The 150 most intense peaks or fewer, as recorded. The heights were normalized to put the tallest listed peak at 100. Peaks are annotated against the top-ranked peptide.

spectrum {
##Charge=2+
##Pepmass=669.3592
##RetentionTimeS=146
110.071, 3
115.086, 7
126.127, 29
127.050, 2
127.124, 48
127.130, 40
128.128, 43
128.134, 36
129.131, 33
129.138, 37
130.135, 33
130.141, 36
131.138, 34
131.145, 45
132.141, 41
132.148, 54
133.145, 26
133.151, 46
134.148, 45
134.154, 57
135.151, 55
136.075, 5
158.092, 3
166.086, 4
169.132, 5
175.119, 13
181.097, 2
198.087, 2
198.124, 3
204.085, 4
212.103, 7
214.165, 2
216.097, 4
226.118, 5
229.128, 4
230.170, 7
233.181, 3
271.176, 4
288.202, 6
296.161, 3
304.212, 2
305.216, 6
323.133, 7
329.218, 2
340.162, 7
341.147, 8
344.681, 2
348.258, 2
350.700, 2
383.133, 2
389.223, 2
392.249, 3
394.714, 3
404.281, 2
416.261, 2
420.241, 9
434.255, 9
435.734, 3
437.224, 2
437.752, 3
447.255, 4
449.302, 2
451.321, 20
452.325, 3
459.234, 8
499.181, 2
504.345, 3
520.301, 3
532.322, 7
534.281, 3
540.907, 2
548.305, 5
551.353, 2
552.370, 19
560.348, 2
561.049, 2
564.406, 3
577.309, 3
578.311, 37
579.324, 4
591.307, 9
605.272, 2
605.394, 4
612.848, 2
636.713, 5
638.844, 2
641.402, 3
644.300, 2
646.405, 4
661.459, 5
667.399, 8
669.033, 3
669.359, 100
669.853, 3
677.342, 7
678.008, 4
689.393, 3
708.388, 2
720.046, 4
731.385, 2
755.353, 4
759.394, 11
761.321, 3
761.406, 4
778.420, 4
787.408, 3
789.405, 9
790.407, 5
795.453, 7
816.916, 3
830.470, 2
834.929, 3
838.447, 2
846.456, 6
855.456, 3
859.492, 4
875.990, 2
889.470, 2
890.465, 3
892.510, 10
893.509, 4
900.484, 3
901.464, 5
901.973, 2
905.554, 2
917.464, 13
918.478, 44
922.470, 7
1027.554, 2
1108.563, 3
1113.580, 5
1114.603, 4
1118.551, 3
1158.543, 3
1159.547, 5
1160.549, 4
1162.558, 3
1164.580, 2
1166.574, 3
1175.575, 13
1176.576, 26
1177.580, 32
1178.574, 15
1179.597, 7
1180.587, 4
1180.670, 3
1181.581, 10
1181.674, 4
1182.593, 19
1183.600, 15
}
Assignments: y1 (175.119), y2 (288.202), y3 (416.261), y4 (579.324), y9 (918.478), b1 (420.241), b3 (534.281), b4 (591.307), b6 (759.394), y1-NH3 (158.092), y2-NH3 (271.176), y7-NH3 (787.408), a1 (392.249), precursor++ (669.359), int. GGP (212.103), int. GPA (226.118), immonium Y (136.075), cleaved tag (305.216), reporter ion (126.127), reporter ion (127.124), reporter ion (127.130), reporter ion (128.128), reporter ion (128.134), reporter ion (129.131), reporter ion (129.138), reporter ion (130.135), reporter ion (130.141), reporter ion (131.138), reporter ion (131.145), reporter ion (132.141), reporter ion (132.148), reporter ion (133.145), reporter ion (133.151), reporter ion (134.148), reporter ion (134.154), reporter ion (135.151)
ID: [+304.2071]-N[+0.9840]GGGPAYQLR (secure)
Formula: C52[13C]7H93N15[15N]2O18
Calculated monoisotopic mass: 1336.7060 Da
Bonds covered: 7 of 9
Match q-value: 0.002
Protein match: Pleckstrin homology domain-containing family A member 6 (PLEKHA6, Q9Y2H5)
Species: Homo sapiens
Neutral mass: 1336.704 Da

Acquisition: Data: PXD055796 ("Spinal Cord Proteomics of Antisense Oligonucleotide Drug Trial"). The biological material was derived from Homo sapiens. Sample conditions: run type: fraction series; material: spinal cord tissue; extract: high-pH reversed-phase peptide fraction; fraction: 56. Enzyme: trypsin. Acquisition details: instrument Orbitrap Astral, fragmentation HCD.